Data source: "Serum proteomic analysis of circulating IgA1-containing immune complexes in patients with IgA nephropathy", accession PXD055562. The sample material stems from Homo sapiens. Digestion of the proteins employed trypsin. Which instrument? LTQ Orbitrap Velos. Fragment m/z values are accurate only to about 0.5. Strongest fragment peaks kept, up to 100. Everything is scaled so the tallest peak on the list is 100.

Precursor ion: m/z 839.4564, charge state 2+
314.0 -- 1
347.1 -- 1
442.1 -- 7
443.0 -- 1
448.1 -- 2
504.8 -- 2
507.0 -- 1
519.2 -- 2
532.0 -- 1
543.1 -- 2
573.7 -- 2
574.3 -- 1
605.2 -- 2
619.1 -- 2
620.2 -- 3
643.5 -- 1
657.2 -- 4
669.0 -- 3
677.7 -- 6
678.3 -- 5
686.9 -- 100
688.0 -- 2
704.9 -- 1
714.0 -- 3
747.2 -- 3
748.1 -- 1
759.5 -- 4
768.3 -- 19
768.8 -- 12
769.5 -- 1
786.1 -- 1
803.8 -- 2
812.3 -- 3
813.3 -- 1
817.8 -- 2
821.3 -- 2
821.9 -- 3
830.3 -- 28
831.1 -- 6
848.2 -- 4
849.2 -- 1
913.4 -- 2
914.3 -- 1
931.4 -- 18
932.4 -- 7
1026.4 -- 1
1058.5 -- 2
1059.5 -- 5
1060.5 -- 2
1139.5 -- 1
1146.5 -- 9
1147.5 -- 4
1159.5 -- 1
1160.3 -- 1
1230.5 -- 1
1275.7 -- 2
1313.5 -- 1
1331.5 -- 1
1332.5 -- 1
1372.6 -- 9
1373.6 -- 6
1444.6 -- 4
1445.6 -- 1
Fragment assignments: y13++ at 686.9, y14++ at 768.3, y9 at 931.4, y11 at 1146.5, y13 at 1372.6, y9 isotope at 932.4, y13-H2O++ at 677.7, y13 isotope at 1373.6, y10 at 1059.5, b8 at 848.2, y11 isotope at 1147.5, b14 at 1444.6, y8-H2O at 812.3, y6 at 620.2, b7 at 747.2, y5 at 519.2, y9-H2O at 913.4, y11++ at 573.7, y4 at 448.1, b10 at 1058.5, y12 at 1275.7, y10 isotope at 1060.5, b12 at 1230.5, b14 isotope at 1445.6, b13 isotope at 1332.5, b11 at 1159.5, b13 at 1331.5, b11 isotope at 1160.3, b8 isotope at 849.2, y3 at 347.1, b7 isotope at 748.1
Best hit: AAYPESKTPLTATLSK (prob. 99%)
PTMs: none | Formula: C75H124N18O25 | Calculated monoisotopic mass: 1676.8985 Da | Error: -0.2 ppm | Matched intensity: 67% | Cleavages seen: 12 of 15 | Species: Homo sapiens | Neutral mass: 1676.898 Da | Termini: one end was not made by the enzyme